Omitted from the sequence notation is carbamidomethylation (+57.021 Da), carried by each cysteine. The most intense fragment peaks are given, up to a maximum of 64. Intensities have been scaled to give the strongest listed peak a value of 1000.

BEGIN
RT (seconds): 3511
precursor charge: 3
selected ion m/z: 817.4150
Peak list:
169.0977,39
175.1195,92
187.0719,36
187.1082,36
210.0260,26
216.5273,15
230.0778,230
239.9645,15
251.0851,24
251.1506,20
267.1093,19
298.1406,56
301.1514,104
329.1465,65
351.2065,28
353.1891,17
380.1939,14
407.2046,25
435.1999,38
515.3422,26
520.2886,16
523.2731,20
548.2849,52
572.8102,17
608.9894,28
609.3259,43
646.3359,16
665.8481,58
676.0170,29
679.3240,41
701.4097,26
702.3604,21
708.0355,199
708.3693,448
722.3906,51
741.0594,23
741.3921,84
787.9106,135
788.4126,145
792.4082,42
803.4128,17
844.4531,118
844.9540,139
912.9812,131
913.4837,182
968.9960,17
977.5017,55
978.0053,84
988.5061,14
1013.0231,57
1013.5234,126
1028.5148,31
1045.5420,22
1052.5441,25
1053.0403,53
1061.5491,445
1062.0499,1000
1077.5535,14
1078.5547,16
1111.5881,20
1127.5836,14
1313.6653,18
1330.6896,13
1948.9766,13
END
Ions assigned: y_1 (175.1195); b_2 (230.0778); internal-PAE (298.1406); a_3 (301.1514); b_3 (329.1465); y_6^2 (351.2065); internal-EHL (380.1939); internal-PAEH (435.1999); y_4 (515.3422); y_10^2 (523.2731); internal-PAEHL (548.2849); y_11^2 (572.8102); y_12^2 (665.8481); internal-PAEHLM (679.3240); y_6 (701.4097); y_19^3 (708.0355); y_19^3 iso1 (708.3693); y_13^2 (722.3906); y_20^3 (741.0594); y_14^2 (787.9106); y_14^2 iso1 (788.4126); y_15^2 (844.4531); y_15^2 iso1 (844.9540); y_16^2 (912.9812); y_16^2 iso1 (913.4837); y_17-NH3^2 (968.9960); y_17^2 (977.5017); y_17^2 iso1 (978.0053); y_18^2 (1013.0231); y_18^2 iso1 (1013.5234); y_10-NH3 (1028.5148); y_10 (1045.5420); y_19-H2O^2 (1052.5441); y_19-NH3^2 (1053.0403); y_19^2 (1061.5491); y_19^2 iso1 (1062.0499); y_11-NH3 (1127.5836); y_12-NH3 (1313.6653); y_12 (1330.6896)
Candidate sequences: {"[Carbamyl]-ADVPAEHLMIWVGASEGEAIRR": 0.85, "something unlisted": 0.15}
PTMs: carbamylation on the N-terminus
Formula: C106H168N32O33S
Monoisotopic mass: 2449.2172 Da
Bond coverage: 14 of 21
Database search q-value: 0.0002
Protein: BFN domain-containing protein (NITINOP_2470, A0A0S4L0B7)
Organism: Candidatus Nitrospira
Neutral mass: 2449.223 Da

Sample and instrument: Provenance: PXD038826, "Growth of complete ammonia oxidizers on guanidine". The sample derives from Candidatus Nitrospira inopinata. Digestion: trypsin. These are HCD spectra acquired on Q Exactive HF.